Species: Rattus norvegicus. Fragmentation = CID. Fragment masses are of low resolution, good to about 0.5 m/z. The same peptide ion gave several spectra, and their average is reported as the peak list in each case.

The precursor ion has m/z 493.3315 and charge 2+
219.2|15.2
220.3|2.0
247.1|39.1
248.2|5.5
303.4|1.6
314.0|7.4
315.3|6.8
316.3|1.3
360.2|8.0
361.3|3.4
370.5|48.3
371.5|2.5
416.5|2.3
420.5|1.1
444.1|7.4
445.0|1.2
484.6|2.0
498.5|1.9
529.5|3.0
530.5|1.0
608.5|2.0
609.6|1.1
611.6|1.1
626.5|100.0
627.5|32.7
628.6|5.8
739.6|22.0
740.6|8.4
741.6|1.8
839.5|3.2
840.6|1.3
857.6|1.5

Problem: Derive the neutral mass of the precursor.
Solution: Take the m/z, subtract 1.00728, multiply what remains by 2, and you get 984.648 Da.

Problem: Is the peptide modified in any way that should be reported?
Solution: Nope.

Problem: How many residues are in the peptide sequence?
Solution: The peptide has 8 residues.

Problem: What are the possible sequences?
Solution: VFLPLLRK
Confidence: near certain

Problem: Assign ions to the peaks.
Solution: {"626.5": "y5+", "370.5": "y6++", "247.1": "b2+", "627.5": "y5+ M+1", "739.6": "y6+", "219.2": "a2+", "740.6": "y6+ M+1", "360.2": "b3+", "314.0": "y5++", "444.1": "y7++", "839.5": "b7+", "529.5": "y4+", "416.5": "y3+", "840.6": "b7+ M+1", "530.5": "y4+ M+1"}

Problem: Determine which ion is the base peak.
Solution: m/z 626.5 is y5+: the last 5 residues (PLLRK), charge 1+.

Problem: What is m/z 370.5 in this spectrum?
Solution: Peak m/z 370.5 -> y6++: the last 6 residues (LPLLRK), charge 2+.